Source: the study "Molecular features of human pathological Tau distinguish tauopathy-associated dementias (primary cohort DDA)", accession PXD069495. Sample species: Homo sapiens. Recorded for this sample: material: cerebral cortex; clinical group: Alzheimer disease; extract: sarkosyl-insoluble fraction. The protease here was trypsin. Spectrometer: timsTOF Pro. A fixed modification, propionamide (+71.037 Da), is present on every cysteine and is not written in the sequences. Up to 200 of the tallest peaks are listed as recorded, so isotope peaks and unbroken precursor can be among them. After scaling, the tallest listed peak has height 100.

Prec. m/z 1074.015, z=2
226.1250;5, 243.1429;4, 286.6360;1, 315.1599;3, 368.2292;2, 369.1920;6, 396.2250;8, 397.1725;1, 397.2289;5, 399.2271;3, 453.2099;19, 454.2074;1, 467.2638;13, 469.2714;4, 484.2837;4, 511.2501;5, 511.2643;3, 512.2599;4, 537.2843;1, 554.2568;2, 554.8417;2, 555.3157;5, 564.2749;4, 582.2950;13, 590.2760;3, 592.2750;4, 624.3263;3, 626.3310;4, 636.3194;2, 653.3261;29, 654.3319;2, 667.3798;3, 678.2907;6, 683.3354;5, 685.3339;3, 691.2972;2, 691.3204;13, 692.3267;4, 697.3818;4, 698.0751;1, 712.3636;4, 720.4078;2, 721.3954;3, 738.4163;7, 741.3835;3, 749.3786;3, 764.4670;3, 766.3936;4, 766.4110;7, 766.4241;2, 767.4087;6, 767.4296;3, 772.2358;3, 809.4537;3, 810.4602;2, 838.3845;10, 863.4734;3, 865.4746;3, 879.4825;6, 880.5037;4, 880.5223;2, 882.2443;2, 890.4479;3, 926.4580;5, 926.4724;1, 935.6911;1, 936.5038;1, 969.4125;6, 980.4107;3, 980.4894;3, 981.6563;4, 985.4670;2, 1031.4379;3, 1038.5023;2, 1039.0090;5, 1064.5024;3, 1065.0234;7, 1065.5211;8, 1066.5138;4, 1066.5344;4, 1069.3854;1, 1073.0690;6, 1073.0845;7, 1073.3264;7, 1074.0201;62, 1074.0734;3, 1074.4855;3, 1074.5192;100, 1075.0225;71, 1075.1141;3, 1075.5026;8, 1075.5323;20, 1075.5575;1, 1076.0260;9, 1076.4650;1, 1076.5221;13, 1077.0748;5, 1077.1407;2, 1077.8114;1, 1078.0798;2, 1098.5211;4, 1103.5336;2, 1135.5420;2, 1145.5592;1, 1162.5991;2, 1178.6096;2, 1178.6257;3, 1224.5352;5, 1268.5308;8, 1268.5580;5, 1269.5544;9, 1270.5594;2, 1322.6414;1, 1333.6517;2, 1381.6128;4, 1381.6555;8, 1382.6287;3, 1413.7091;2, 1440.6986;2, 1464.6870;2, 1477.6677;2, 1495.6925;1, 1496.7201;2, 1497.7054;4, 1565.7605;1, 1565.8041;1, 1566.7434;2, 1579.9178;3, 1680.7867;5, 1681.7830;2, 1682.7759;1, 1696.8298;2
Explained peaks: 453.2099 (y3 +YDR), 590.2760 (y4 +H), 691.3204 (y5 +T), 838.3845 (y6 +F), 969.4125 (y7 +M), 1268.5580 (y10 +GNQ), 1381.6128 (y11 +L), 1565.7605 (y13 +AI), 1680.7867 (y14 +D), 1038.5023 (y18++), 396.2250 (b4), 467.2638 (b5 +A), 582.2950 (b6 +D), 653.3261 (b7 +A), 766.4110 (b8 +I), 879.4825 (b9 +L), 936.5038 (b10 +G), 1178.6096 (b12 +NQ), 1477.6677 (y12-NH3), 564.2749 (b6-H2O), 749.3786 (b8-NH3), 368.2292 (a4), 738.4163 (a8), 1065.0234 (precursor-H2O++), 1074.0201 (precursor++), 511.2501 (PQVAD internal), 654.3319 (b7 13C), 692.3267 (y5 13C), 767.4087 (b8 13C), 1039.0090 (y18++ 13C), 1065.5211 (precursor-H2O++ 13C), 1074.5192 (precursor++ 13C), 1075.0225 (precursor++ 13C2), 1075.5323 (precursor++ 13C3), 1681.7830 (y14 13C), 1682.7759 (y14 13C2)
Putative IDs:
#1 APQVADAILGNQMFTHYDR | very high
Calculated monoisotopic mass: 2146.0266 Da
Matched intensity: 59%
Bond coverage: 13 of 18
Protein: Clathrin heavy chain 1 (CLTC, Q00610)
Species: Homo sapiens
Measured neutral mass: 2146.015 Da
Termini: one end was not made by the enzyme
Order not shown by the fragments: P2-V4, N11-Q12, Y17-R19